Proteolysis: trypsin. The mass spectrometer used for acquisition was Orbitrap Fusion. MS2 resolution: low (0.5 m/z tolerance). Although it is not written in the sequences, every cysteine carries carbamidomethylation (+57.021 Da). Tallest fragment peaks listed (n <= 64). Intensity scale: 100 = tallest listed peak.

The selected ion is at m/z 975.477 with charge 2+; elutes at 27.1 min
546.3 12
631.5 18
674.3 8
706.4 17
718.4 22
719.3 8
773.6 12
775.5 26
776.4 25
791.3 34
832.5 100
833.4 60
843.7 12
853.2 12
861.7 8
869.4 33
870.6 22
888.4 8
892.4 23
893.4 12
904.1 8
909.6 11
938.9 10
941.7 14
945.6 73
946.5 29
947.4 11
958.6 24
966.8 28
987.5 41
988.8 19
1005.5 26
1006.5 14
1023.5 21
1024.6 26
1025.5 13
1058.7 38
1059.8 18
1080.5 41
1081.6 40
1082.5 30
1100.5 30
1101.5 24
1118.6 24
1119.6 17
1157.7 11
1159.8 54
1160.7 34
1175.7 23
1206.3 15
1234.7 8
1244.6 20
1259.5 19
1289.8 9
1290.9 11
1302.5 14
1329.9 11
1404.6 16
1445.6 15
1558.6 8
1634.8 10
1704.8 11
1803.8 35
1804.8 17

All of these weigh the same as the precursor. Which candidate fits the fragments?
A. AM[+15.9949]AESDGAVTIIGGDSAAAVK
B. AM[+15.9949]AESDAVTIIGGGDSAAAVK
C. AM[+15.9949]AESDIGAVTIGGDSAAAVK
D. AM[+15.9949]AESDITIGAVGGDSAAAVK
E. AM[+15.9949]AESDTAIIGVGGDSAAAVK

Candidate B.

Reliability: very high, 99%
Marked peaks:
mz,ion
546.3,y6
718.4,y8
775.5,y9
832.5,y10
945.6,y11
1058.7,y12
1159.8,y13
1329.9,y15
791.3,b8
892.4,b9
1005.5,b10
1118.6,b11
1175.7,b12
1289.8,b14
1404.6,b15
1704.8,b19
1803.8,b20
674.3,b7-H2O
987.5,b10-H2O
1100.5,b11-H2O
1157.7,b12-H2O
966.8,precursor-H2O++
719.3,y8 iso1
833.4,y10 iso1
893.4,b9 iso1
946.5,y11 iso1
1006.5,b10 iso1
1059.8,y12 iso1
1101.5,b11-H2O iso1
1119.6,b11 iso1
1160.7,y13 iso1
1804.8,b20 iso1